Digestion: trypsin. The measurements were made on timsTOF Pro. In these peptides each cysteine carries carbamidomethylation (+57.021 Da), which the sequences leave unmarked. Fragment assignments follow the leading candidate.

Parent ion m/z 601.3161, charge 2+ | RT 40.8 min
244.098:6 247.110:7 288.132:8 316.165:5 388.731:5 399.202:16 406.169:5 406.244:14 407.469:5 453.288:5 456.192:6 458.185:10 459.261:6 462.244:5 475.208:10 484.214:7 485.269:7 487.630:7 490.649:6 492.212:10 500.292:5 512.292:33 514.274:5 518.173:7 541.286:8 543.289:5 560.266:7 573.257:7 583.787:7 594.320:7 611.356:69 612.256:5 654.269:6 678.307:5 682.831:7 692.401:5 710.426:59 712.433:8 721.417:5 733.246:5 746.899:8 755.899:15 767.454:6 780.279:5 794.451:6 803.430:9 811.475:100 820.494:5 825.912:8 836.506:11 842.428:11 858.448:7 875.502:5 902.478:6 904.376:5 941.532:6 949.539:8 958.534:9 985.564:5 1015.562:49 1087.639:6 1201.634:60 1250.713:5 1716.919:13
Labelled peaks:
y3 399.202
y4 512.292
y5 611.356
y6 710.426
y7 811.475
y7++ 406.244
y8 958.534
y9 1015.562
b5 492.212
b8 803.430
b10++ 514.274
y7-NH3 794.451
y8-NH3 941.532
b6-H2O 573.257
parent 1201.634
Sequence: DAGFTVVISHR
Estimated probability: 99%
Modified residues: none
Error: -6.2 ppm
Share of listed intensity explained: 58%
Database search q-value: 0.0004
Observed mass: 1200.618 Da